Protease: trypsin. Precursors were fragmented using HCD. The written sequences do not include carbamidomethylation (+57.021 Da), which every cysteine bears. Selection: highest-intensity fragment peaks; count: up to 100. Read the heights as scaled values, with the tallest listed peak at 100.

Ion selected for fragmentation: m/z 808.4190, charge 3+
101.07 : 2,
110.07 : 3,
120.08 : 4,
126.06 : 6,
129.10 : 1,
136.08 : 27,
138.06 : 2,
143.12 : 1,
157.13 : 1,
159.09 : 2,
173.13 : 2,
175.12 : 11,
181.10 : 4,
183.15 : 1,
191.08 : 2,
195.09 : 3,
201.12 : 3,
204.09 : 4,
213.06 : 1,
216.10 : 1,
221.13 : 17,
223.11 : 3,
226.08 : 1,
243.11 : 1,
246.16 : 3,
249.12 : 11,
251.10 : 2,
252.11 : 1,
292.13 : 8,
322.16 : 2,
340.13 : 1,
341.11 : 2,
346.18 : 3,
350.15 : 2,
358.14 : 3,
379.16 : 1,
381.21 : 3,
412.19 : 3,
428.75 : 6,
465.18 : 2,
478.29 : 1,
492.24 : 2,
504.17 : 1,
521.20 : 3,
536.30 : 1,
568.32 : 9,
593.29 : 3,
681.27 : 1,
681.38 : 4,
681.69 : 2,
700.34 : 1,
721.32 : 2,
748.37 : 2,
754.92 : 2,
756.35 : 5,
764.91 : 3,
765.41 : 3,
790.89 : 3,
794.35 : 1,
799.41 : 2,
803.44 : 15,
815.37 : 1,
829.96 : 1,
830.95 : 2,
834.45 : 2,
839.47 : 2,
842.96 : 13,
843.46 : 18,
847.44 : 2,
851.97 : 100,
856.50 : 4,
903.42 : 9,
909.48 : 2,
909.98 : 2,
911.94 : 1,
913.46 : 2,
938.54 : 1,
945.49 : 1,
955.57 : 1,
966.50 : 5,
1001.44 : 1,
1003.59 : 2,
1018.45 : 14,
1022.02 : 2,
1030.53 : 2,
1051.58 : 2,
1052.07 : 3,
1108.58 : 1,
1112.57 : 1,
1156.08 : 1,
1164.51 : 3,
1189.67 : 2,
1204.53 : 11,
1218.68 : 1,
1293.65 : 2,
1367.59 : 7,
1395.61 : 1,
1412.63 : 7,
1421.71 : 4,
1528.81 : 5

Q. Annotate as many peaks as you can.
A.
- 175.12: y1+
- 856.50: y7+
- 428.75: y7++
- 955.57: y8+
- 478.29: y8++
- 681.38: y12++
- 754.92: y13++
- 803.44: y14++
- 851.97: y15++
- 909.48: y16++
- 966.50: y17++
- 1030.53: y18++
- 201.12: b2+
- 492.24: b4+
- 721.32: b6+
- 839.47: y7-NH3+
- 938.54: y8-NH3+
- 842.96: y15-H2O++
- 843.46: y15-NH3++
- 1022.02: y18-NH3++
- 346.18: b3-H2O+
- 173.13: a2+
- 223.11: internal-SY-CO
- 243.11: internal-QN
- 251.10: internal-SY
- 292.13: internal-YQ
- 358.14: internal-QND
- 379.16: internal-SYQ
- 521.20: internal-YQND
- 101.07: immonium Q
- 120.08: immonium F
- 136.08: immonium Y
- 909.98: y16++ isotope

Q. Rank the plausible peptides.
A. LSYQNDPPFGSYVVPITVRDR
Estimated confidence: 99%

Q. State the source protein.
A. Desmocollin-2 (DSC2, Q02487), residues 635 to 655.